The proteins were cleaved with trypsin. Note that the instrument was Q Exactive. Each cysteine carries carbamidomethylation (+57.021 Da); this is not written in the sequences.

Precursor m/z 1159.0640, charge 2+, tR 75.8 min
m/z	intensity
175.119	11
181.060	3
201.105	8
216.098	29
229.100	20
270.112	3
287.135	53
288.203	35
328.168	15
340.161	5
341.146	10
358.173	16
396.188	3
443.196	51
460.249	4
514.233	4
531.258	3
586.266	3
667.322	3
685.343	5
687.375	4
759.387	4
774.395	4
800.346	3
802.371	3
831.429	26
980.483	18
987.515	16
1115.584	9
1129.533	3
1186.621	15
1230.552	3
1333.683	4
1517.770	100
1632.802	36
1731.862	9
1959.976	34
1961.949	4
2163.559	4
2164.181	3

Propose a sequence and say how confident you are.
SQAAPMVDPSFAQGVGSGGIGDLR
P(correct): 0.99

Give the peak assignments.
175.119 [y1] | 201.105 [internal-PM-CO] | 216.098 [b2] | 229.100 [internal-PM] | 270.112 [b3-NH3] | 287.135 [b3] | 288.203 [y2] | 328.168 [internal-PMV] | 340.161 [b4-H2O] | 341.146 [b4-NH3] | 358.173 [b4] | 443.196 [internal-PMVD] | 460.249 [y4] | 531.258 [internal-PSFAQ] | 586.266 [b6] | 667.322 [b7-H2O] | 685.343 [b7] | 687.375 [y7] | 759.387 [y16++] | 831.429 [y9] | 980.483 [y20++] | 987.515 [y11] | 1115.584 [y12] | 1186.621 [y13] | 1333.683 [y14] | 1517.770 [y16] | 1632.802 [y17] | 1731.862 [y18] | 1959.976 [y20]